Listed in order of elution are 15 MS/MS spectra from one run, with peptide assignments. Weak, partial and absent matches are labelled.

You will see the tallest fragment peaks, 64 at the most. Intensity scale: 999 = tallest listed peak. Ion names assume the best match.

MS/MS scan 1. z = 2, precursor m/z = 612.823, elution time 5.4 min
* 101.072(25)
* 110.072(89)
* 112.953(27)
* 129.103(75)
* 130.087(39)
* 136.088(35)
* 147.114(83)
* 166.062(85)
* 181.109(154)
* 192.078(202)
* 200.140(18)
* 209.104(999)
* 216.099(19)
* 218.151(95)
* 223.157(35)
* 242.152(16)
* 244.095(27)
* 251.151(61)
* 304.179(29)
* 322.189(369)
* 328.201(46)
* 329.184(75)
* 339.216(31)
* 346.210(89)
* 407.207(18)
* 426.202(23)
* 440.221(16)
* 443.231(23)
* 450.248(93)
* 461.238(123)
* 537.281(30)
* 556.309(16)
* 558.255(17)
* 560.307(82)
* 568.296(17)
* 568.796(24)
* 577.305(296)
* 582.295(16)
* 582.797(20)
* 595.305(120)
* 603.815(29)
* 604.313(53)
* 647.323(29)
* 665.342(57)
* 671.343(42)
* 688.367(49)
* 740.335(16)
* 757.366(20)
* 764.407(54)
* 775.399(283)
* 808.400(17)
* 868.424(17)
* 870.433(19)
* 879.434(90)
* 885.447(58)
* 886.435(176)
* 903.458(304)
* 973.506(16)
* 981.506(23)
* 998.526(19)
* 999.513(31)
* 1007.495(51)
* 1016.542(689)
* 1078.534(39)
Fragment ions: 147.114 is y1 +K | 218.151 is y2 +A | 346.210 is y3 +Q | 461.238 is y4 +D | 560.307 is y5 +V | 688.367 is y6 +Q | 775.399 is y7 +S | 903.458 is y8 +Q | 1016.542 is y9 +L | 577.305 is y10++ +H | 209.104 is b2 +AH | 322.189 is b3 +L | 450.248 is b4 +Q | 537.281 is b5 +S | 665.342 is b6 +Q | 764.407 is b7 +V | 879.434 is b8 +D | 440.221 is b8++ | 1007.495 is b9 +Q | 1078.534 is b10 +A | 129.103 is y1-H2O | 130.087 is y1-NH3 | 200.140 is y2-H2O | 328.201 is y3-H2O | 329.184 is y3-NH3 | 443.231 is y4-H2O | 671.343 is y6-NH3 | 885.447 is y8-H2O | 886.435 is y8-NH3 | 998.526 is y9-H2O | 999.513 is y9-NH3 | 568.296 is y10-H2O++ | 568.796 is y10-NH3++ | 304.179 is b3-H2O | 647.323 is b6-H2O | 181.109 is a2 | 603.815 is prec-H2O++ | 604.313 is prec-NH3++ | 216.099 is int QS | 223.157 is int HL-CO | 242.152 is int LQ | 244.095 is int DQ | 251.151 is int HL | 101.072 is imm Q | 110.072 is imm H
Proposed peptide: AHLQSQVDQAK [near certain, 99%]
Chemical formula: C51H85N17O18
Order not shown by the fragments: none

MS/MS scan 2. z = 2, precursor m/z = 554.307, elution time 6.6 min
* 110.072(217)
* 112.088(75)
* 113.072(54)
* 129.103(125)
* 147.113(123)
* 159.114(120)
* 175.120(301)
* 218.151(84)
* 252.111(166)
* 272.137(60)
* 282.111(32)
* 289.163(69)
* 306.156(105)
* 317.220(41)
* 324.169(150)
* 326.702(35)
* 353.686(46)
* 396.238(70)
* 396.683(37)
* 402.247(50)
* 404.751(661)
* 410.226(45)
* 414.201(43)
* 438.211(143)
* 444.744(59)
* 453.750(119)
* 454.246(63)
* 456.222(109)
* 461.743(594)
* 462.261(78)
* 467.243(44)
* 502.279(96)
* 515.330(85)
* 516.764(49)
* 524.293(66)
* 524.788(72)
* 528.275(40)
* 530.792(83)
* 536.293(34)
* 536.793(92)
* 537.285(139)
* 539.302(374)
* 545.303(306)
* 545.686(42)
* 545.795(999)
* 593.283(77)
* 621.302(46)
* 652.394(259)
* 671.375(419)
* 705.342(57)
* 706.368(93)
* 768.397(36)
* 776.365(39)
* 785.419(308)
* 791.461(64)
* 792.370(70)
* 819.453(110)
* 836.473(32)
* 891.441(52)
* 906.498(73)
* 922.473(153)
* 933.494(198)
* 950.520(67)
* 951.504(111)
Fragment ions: 175.120 is y1 +R | 289.163 is y2 +N | 402.247 is y3 +I | 515.330 is y4 +L | 652.394 is y5 +H | 326.702 is y5++ | 404.751 is y6++ +R | 462.261 is y7++ +D | 456.222 is b4 | 593.283 is b5 +H | 706.368 is b6 +L | 353.686 is b6++ | 819.453 is b7 +I | 410.226 is b7++ | 933.494 is b8 +N | 272.137 is y2-NH3 | 791.461 is y6-NH3 | 396.238 is y6-NH3++ | 906.498 is y7-NH3 | 453.750 is y7-NH3++ | 502.279 is y8-NH3++ | 282.111 is b3-H2O | 438.211 is b4-H2O | 545.303 is prec-H2O++ | 545.795 is prec-NH3++ | 110.072 is imm H | 112.088 is imm R-NH3
Proposed peptide: SPDRHLINR [near certain, 99%]
Chemical formula: C46H78N18O14
Order not shown by the fragments: S1-P2

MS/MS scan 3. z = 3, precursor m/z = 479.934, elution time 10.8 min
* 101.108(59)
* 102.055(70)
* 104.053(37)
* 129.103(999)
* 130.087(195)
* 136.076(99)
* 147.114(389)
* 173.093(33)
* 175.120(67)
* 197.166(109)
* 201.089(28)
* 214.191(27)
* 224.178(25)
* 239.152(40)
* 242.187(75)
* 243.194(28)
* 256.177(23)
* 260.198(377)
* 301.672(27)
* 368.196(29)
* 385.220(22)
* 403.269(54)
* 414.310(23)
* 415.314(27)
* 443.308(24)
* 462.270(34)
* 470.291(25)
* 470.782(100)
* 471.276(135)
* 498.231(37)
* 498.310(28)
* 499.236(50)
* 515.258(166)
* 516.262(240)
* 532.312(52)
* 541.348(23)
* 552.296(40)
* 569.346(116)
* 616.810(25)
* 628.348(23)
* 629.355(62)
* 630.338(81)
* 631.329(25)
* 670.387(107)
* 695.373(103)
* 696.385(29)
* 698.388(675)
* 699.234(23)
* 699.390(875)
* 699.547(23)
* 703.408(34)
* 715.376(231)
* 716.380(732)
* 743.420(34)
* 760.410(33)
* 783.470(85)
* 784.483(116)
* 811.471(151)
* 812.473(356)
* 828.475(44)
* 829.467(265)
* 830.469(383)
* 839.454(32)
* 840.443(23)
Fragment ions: 147.114 is y1 +K | 403.269 is y4 +GKA | 532.312 is y5 +E | 695.373 is y6 +Y | 630.338 is b6 | 743.420 is b7 +L | 129.103 is y1-H2O | 130.087 is y1-NH3 | 499.236 is b5-H2O | 101.108 is imm K | 102.055 is imm E | 104.053 is imm M | 136.076 is imm Y
Proposed peptide: MEKGALLYEGKAK [very likely, 90%]
Chemical formula: C64H108N16O19S
Order not shown by the fragments: M1-L6, G10-A12

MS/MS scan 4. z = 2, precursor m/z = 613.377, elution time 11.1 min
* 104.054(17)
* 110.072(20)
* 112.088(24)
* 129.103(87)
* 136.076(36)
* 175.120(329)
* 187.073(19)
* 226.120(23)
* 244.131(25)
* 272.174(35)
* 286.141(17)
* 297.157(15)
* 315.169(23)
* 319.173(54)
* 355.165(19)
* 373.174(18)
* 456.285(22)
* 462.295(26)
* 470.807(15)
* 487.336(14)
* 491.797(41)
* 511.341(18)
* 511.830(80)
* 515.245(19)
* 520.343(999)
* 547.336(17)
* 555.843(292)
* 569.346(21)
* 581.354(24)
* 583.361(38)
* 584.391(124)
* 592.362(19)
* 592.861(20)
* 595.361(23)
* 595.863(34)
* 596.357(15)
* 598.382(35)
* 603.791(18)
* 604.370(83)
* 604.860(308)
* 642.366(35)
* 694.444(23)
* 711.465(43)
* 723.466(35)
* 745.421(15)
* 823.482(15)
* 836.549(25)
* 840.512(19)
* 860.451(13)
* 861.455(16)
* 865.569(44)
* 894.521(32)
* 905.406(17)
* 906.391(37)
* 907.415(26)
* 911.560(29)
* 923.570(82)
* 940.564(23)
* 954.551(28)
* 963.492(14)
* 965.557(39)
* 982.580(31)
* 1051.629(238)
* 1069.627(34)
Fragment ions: 175.120 is y1 +R | 487.336 is y4 +ALK | 584.391 is y5 +P | 470.807 is y8++ +SLR | 520.343 is y9++ +V | 187.073 is b2 +AD | 286.141 is b3 +V | 373.174 is b4 +S | 642.366 is b6 +LR | 1051.629 is b10 | 723.466 is y6-NH3 | 836.549 is y7-NH3 | 923.570 is y8-NH3 | 462.295 is y8-NH3++ | 511.341 is y9-H2O++ | 511.830 is y9-NH3++ | 569.346 is y10-NH3++ | 355.165 is b4-H2O | 604.370 is prec-H2O++ | 604.860 is prec-NH3++ | 112.088 is imm R-NH3
Proposed peptide: ADVSLRPALKR [near certain, 99%]
Chemical formula: C53H96N18O15
Order not shown by the fragments: A1-D2, L5-R6, A8-K10
Likely interfering peptide: DKAAELGLRPR, charge 2, m/z 613.35; its peaks: 244.131 is b2 | 272.174 is y2 | 315.169 is b3 | 515.245 is b5 | 598.382 is y5 | 711.465 is y6 | 840.512 is y7 | 982.580 is y9

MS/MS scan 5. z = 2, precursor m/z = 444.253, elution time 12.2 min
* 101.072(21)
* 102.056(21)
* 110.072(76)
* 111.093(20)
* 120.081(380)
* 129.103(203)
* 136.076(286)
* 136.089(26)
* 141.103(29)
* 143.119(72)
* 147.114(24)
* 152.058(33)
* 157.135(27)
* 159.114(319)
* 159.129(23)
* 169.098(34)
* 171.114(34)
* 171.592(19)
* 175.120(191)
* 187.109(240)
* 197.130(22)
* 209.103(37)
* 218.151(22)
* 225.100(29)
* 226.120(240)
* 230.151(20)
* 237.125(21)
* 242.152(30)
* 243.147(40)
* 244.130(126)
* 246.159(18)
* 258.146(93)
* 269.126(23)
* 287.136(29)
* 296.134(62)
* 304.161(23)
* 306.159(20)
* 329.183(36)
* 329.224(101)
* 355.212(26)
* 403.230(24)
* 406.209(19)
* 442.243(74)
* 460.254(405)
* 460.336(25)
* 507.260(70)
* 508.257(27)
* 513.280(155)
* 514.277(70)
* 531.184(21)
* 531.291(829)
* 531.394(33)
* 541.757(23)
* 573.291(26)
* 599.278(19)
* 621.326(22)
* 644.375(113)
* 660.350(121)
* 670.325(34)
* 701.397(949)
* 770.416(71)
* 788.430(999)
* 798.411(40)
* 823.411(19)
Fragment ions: 175.120 is y1 +R | 304.161 is y2 +E | 403.230 is y3 +V | 460.254 is y4 +G | 531.291 is y5 +A | 644.375 is y6 +L | 701.397 is y7 +G | 788.430 is y8 +S | 187.109 is b2 +VS | 244.130 is b3 +G | 287.136 is y2-NH3 | 442.243 is y4-H2O | 513.280 is y5-H2O | 770.416 is y8-H2O | 169.098 is b2-H2O | 226.120 is b3-H2O | 159.114 is a2 | 143.119 is int GL-CO | 171.114 is int GL | 242.152 is int GLA | 258.146 is int SGL | 329.183 is int SGLA | 102.056 is imm E
Proposed peptide: VSGLAGVER [near certain, 99%]
Chemical formula: C37H66N12O13
Order not shown by the fragments: none
Likely interfering peptide: NKYTYFASHAK, charge 3, m/z 443.89; its peaks: 147.114 is y1 | 218.151 is y2 | 243.147 is b2 | 355.212 is y3 | 406.209 is b3 | 507.260 is b4 | 660.350 is y6 | 670.325 is b5 | 823.411 is y7

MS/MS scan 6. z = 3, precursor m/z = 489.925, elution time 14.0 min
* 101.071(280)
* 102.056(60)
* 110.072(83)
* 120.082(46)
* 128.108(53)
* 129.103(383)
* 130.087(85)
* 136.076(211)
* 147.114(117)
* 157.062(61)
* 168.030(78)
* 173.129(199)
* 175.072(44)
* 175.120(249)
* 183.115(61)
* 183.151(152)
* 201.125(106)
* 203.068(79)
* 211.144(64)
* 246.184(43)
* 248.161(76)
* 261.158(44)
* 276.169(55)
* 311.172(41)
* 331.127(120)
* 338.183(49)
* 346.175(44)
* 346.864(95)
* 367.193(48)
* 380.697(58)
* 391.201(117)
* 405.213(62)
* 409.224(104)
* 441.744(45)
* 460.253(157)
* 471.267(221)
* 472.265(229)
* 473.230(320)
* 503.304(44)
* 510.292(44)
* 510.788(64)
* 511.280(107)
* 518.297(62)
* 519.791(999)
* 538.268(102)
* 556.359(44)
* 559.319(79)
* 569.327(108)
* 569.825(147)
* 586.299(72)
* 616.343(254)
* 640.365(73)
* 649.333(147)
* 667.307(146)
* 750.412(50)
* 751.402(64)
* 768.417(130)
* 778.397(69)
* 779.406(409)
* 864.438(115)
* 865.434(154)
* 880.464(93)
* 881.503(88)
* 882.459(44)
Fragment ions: 175.120 is y1 +R | 471.267 is y8++ | 519.791 is y9++ +P | 569.327 is y10++ +V | 203.068 is b2 +SD | 331.127 is b3 +Q | 510.788 is y9-H2O++ | 511.280 is y9-NH3++ | 175.072 is a2 | 101.071 is imm Q | 102.056 is imm E | 569.825 is y10++ iso1
Proposed peptide: SDQVPPEIAEARR [very likely, 90%]
Chemical formula: C61H102N20O22
Order not shown by the fragments: S1-D2, P6-R12
Likely interfering peptide: VTYGVGVER, charge 2, m/z 490.27; its peaks: 201.125 is b2 | 460.253 is y4 | 616.343 is y6 | 779.406 is y7 | 880.464 is y8

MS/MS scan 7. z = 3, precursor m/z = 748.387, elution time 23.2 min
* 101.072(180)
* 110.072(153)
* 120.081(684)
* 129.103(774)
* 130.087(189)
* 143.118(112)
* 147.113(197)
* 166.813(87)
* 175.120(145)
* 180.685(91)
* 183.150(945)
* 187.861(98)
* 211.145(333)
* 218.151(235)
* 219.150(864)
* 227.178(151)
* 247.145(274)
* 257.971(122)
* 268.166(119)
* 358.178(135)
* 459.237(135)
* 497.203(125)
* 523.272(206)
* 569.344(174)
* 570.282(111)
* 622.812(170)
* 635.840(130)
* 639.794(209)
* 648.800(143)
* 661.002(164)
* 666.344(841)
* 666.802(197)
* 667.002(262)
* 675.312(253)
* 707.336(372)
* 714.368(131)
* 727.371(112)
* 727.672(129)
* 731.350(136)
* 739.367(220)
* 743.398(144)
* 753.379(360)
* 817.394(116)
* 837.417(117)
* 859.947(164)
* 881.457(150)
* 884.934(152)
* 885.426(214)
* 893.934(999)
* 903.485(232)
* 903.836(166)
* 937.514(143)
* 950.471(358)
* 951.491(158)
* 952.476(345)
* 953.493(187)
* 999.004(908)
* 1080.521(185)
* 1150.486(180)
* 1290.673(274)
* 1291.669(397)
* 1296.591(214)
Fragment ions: 147.113 is y1 +K | 666.344 is y6 | 753.379 is y7 +S | 952.476 is y9 +AQ | 1080.521 is y10 +Q | 1290.673 is y12 +PL | 714.368 is y13++ +H | 893.934 is y16++ +TEE | 950.471 is y17++ +I | 999.004 is y18++ +P | 247.145 is b2 +FV | 1291.669 is b11 | 129.103 is y1-H2O | 130.087 is y1-NH3 | 884.934 is y16-H2O++ | 885.426 is y16-NH3++ | 219.150 is a2 | 183.150 is int PI-CO | 211.145 is int PI | 497.203 is int TEEH | 707.336 is int PITEEH | 101.072 is imm Q | 110.072 is imm H | 120.081 is imm F
Proposed peptide: FVPITEEHPLQAQSPYSATK [near certain, 99%]
Chemical formula: C102H155N25O32
Order not shown by the fragments: F1-V2, T5-E7, P9-L10, A12-Q13, P15-T19

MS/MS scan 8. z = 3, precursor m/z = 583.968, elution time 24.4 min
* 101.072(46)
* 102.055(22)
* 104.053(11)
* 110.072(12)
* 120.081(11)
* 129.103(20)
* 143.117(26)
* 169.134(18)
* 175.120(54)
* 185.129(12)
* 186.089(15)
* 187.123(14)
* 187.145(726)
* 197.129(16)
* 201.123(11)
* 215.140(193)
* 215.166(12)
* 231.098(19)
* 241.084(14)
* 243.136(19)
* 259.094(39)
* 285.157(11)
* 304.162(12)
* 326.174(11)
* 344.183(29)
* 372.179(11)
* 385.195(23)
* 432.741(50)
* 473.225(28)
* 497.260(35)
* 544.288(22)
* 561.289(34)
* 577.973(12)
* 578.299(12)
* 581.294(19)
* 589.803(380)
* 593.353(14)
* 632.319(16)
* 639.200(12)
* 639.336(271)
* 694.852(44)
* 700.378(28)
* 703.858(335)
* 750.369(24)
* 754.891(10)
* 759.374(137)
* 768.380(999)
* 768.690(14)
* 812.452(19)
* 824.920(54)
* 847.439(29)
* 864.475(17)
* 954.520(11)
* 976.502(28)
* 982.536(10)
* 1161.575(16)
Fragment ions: 175.120 is y1 +R | 304.162 is y2 +E | 864.475 is y7 | 432.741 is y7++ | 497.260 is y8++ +E | 561.289 is y9++ +Q | 589.803 is y10++ +G | 639.336 is y11++ +V | 703.858 is y12++ +E | 768.380 is y13++ +E | 824.920 is y14++ +L | 215.140 is b2 +TL | 344.183 is b3 +E | 473.225 is b4 +E | 544.288 is y4-NH3 | 700.378 is y6-NH3 | 847.439 is y7-NH3 | 1161.575 is y10-NH3 | 581.294 is y10-NH3++ | 694.852 is y12-H2O++ | 759.374 is y13-H2O++ | 197.129 is b2-H2O | 326.174 is b3-H2O | 187.145 is a2 | 186.089 is int GQ | 201.123 is int VT | 231.098 is int EE-CO | 241.084 is int EE-H2O | 243.136 is int LE | 259.094 is int EE | 285.157 is int VGQ | 372.179 is int LEE | 101.072 is imm Q | 102.055 is imm E | 120.081 is imm F
Proposed peptide: TLEEVGQEFGVTRER [near certain, 99%]
Chemical formula: C74H120N22O27
Order not shown by the fragments: F9-R13

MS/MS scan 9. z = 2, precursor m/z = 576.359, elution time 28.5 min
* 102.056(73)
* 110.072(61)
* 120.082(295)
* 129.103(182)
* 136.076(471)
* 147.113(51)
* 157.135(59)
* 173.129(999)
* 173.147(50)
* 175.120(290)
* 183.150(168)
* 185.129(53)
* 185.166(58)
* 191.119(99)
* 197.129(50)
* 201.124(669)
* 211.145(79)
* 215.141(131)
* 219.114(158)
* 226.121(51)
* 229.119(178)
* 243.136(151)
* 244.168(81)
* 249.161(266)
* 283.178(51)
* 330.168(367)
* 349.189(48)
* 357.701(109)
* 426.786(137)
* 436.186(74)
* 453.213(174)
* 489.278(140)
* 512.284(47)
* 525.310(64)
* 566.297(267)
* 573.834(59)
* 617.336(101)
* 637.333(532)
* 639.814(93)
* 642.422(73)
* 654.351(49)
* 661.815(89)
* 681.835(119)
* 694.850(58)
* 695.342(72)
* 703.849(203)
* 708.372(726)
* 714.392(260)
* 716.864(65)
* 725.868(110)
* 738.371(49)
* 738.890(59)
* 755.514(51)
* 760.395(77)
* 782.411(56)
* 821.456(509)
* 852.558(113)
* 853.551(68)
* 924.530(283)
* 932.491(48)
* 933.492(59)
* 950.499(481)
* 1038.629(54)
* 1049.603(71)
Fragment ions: 147.113 is y1 +K | 244.168 is y2 +P | 642.422 is y6 | 755.514 is y7 +I | 852.558 is y8 +P | 426.786 is y8++ | 1038.629 is y10 +DA | 229.119 is b2 +LD | 129.103 is y1-H2O | 201.124 is a2
Proposed peptide: LDAPILLTAPK [very likely, 90%]
Chemical formula: C54H94N12O15
Order not shown by the fragments: L6-A9
Likely interfering peptide: SLELAAIYDR, charge 2, m/z 575.81; its peaks: 175.120 is y1 | 330.168 is b3 | 453.213 is y3 | 566.297 is y4 | 637.333 is y5 | 708.372 is y6 | 821.456 is y7 | 950.499 is y8

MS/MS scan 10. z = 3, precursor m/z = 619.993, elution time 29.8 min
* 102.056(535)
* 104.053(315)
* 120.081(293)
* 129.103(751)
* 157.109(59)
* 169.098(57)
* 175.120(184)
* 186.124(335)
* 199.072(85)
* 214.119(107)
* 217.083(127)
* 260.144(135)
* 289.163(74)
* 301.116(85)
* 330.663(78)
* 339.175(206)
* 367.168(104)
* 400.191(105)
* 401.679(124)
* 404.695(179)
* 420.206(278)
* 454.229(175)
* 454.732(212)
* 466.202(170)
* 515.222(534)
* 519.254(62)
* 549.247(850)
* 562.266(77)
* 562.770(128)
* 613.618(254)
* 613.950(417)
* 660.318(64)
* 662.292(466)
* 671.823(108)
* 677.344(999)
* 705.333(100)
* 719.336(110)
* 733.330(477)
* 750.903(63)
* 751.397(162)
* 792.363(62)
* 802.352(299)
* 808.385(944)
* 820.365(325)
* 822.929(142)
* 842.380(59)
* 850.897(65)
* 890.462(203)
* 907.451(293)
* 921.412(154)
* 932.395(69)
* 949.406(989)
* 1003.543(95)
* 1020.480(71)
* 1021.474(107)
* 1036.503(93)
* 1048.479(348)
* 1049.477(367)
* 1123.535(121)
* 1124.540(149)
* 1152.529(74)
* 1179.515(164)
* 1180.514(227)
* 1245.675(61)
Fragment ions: 890.462 is y8 | 1003.543 is y9 +I | 1245.675 is y11 +EL | 822.929 is y15++ | 214.119 is b2 +NV | 129.103 is y1-H2O | 186.124 is a2 | 102.056 is imm E
Proposed peptide: NVNDAVELISQDVKEGK [very likely, 90%]
Chemical formula: C78H132N22O30
Order not shown by the fragments: N1-V2, N3-V6, E7-L8, S10-K17
Likely interfering peptide: RQDDFASEVMKEMNR, charge 3, m/z 619.29; its peaks: 175.120 is y1 | 289.163 is y2 | 420.206 is y3 | 515.222 is b4 | 549.247 is y4 | 662.292 is b5 | 677.344 is y5 | 733.330 is b6 | 808.385 is y6 | 820.365 is b7 | 907.451 is y7 | 949.406 is b8 | 1048.479 is b9 | 1179.515 is b10

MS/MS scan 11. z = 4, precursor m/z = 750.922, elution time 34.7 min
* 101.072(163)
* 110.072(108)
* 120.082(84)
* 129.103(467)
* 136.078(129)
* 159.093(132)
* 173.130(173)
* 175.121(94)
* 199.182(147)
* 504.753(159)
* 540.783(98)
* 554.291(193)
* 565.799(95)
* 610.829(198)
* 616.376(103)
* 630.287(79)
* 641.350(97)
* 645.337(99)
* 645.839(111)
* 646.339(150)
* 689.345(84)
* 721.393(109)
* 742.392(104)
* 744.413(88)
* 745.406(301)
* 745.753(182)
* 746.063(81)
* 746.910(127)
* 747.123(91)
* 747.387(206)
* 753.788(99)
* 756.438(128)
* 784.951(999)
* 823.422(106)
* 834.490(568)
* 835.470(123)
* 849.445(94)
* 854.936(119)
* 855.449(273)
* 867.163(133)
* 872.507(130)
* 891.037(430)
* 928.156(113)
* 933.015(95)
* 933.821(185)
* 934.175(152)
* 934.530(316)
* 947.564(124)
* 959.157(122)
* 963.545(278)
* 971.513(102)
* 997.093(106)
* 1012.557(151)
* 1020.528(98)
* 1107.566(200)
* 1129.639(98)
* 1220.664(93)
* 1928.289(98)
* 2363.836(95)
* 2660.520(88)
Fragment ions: 616.376 is y5 | 756.438 is y14++ | 784.951 is y15++ +G | 834.490 is y16++ +V | 891.037 is y17++ +L | 947.564 is y18++ +I | 997.093 is y19++ +V | 1129.639 is y21++ +HQ | 934.175 is y25+++ | 630.287 is b5 | 504.753 is b8++ +IHQ | 1107.566 is b9 +V | 554.291 is b9++ | 1220.664 is b10 +I | 610.829 is b10++ | 745.406 is b13++ +LVG | 129.103 is y1-H2O | 173.130 is a2 | 101.072 is imm Q | 110.072 is imm H | 159.093 is imm W
Proposed peptide: LSWQDIHQVILVGGSTRVPAVQEAIRK [very likely, 90%]
Chemical formula: C134H222N40O38
Order not shown by the fragments: L1-S2, W3-D5, H7-Q8, G14-Q22, E23-K27

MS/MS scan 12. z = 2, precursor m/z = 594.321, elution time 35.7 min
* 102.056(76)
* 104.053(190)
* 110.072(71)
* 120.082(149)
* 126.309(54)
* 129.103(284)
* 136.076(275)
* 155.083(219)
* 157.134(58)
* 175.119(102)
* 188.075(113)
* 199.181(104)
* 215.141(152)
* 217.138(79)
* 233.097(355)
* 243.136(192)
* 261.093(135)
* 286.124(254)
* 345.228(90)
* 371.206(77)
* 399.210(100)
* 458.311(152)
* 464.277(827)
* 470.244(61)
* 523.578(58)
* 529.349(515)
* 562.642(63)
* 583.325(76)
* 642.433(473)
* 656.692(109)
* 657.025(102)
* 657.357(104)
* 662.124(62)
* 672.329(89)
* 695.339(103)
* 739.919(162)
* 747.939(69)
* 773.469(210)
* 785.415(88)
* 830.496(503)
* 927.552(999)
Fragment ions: 175.119 is y1 +R | 345.228 is y3 +LG | 458.311 is y4 +L | 529.349 is y5 +A | 642.433 is y6 +L | 773.469 is y7 +M | 830.496 is y8 +G | 927.552 is y9 +P | 464.277 is y9++ | 261.093 is b2 +ME | 233.097 is a2 | 155.083 is int PG | 286.124 is int PGM | 399.210 is int PGML | 470.244 is int PGMLA | 102.056 is imm E | 104.053 is imm M
Proposed peptide: MEPGMLALLGR [near certain, 99%]
Chemical formula: C51H90N14O14S2
Order not shown by the fragments: M1-E2, L9-G10

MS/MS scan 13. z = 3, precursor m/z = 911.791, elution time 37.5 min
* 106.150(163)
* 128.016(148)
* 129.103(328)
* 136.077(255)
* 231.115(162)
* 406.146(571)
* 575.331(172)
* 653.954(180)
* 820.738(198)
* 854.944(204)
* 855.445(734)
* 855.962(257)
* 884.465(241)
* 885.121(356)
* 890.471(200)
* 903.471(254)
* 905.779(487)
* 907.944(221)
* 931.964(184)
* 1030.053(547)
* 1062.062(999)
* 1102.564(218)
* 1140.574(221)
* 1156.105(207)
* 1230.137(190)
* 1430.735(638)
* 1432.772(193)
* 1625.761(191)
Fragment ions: 890.471 is y8 | 1430.735 is y13 | 1062.062 is y19++ | 1156.105 is y21++ +ST | 1030.053 is y19-CH4SO++ | 406.146 is b3-NH3 | 1102.564 is b10-CH4SO | 905.779 is prec-H2O+++
Proposed peptide: QFM(+15.99)STPVIM(+15.99)VHPNDTIADTIALMR [toss-up, 60%]

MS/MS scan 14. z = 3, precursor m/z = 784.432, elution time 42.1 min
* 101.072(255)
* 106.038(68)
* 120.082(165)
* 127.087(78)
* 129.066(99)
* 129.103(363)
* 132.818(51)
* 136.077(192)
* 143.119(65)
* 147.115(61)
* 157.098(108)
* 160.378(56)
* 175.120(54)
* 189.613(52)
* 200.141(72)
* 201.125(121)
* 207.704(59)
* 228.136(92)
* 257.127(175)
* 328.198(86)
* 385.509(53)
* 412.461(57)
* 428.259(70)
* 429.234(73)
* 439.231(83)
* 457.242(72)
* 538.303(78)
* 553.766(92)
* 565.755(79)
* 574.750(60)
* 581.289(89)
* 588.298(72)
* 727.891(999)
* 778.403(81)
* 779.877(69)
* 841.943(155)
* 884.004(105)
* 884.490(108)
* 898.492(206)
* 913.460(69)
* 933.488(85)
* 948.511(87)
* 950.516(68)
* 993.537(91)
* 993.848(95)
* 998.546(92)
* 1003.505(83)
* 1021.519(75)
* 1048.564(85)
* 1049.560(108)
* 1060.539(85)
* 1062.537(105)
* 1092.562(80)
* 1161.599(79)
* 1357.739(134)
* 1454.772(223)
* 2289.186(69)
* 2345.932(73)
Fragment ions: 147.115 is y1 +K | 933.488 is y8 | 1062.537 is y9 +E | 1161.599 is y10 +V | 1357.739 is y12 +PV | 1454.772 is y13 +P | 727.891 is y13++ | 841.943 is y15++ +DL | 898.492 is y16++ +L | 998.546 is y18++ +TV | 129.066 is b2 +GA | 257.127 is b3 +Q | 457.242 is b5 +VT | 129.103 is y1-H2O | 439.231 is b5-H2O | 538.303 is b6-H2O | 101.072 is a2 | 200.141 is int QV-CO | 201.125 is int VT | 228.136 is int QV | 429.234 is int TVLD
Proposed peptide: GAQVTVLDLPPVVELMGERAEK [near certain, 99%]
Chemical formula: C103H175N27O33S
Order not shown by the fragments: G1-A2, D8-L9, P11-V12, L15-E21

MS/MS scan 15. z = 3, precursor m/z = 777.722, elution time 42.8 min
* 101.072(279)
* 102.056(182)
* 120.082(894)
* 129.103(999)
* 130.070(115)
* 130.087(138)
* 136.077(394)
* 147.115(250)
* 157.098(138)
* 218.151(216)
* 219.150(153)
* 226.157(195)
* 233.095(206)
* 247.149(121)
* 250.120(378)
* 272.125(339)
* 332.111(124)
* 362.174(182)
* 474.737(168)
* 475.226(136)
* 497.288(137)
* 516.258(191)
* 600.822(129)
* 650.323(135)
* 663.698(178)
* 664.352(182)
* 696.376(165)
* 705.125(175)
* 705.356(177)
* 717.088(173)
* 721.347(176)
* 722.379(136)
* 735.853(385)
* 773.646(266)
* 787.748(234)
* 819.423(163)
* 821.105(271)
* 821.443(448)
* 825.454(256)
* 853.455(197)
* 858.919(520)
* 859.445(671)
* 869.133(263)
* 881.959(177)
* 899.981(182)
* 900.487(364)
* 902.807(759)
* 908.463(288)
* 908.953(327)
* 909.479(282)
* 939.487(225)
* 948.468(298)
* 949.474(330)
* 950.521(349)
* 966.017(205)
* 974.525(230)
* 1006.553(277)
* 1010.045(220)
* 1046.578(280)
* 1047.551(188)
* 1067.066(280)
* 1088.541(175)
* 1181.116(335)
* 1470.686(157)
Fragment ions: 147.115 is y1 +K | 1006.553 is y9 | 1470.686 is y13 | 735.853 is y13++ | 858.919 is y15++ +FV | 908.463 is y16++ +V | 157.098 is b2 +VG | 272.125 is b3 +D | 516.258 is b5 +ML | 130.087 is y1-NH3 | 900.487 is b9-H2O | 129.103 is a2 | 102.056 is imm E | 120.082 is imm F | 136.077 is imm Y
Proposed peptide: VGDMLVFVGDYEELGSRVMSK [very likely, 90%]
Chemical formula: C102H163N25O33S2
Order not shown by the fragments: V1-G2, M4-L5, F7-V8, G9-E12, E13-S20

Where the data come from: The sample was prepared from Acididesulfobacillus acetoxydans. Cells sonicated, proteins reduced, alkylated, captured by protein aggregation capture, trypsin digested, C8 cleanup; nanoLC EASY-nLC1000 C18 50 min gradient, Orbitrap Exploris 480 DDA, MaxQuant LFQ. Experimental condition: strain: DSM 29876; material: cells; medium: anoxic basal medium with glycerol and yeast extract; time: mid-exponential phase; treatment: sulfate as electron acceptor (20 mM sulfate). The digestion used trypsin. Tandem mass spectra were obtained on Orbitrap Exploris 480 by means of HCD fragmentation.